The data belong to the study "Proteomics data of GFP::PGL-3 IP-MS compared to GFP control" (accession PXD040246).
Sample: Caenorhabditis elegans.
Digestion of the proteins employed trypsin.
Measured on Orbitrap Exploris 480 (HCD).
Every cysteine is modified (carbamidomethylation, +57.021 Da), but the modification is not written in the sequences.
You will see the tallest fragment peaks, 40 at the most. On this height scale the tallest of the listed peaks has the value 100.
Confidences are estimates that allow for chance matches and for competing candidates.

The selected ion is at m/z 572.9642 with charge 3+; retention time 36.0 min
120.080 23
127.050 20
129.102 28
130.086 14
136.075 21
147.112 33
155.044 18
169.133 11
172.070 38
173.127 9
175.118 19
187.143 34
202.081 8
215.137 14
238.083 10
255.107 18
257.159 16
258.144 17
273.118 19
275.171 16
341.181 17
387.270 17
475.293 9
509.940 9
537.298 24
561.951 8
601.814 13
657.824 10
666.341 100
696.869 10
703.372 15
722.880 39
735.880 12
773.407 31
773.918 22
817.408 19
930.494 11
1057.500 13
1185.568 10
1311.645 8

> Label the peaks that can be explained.
147.11 (y1 +K), 275.17 (y2 +Q), 537.30 (y9^2), 601.81 (y10^2 +E), 666.34 (y11^2 +E), 722.88 (y12^2 +I), 773.41 (y13^2 +T), 172.07 (b2 +GN), 273.12 (b3 +T), 129.10 (y1-18), 130.09 (y1-17), 257.16 (y2-18), 258.14 (y2-17), 657.82 (y11-17^2), 155.04 (b2-17), 255.11 (b3-18), 187.14 (internal TI-28), 215.14 (internal TI)

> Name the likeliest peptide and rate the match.
GNTIEEVRDDISIQK (prob. 99%)

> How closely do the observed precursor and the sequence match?
The mass error is +1.0 ppm, as the calculated m/z is 572.9636.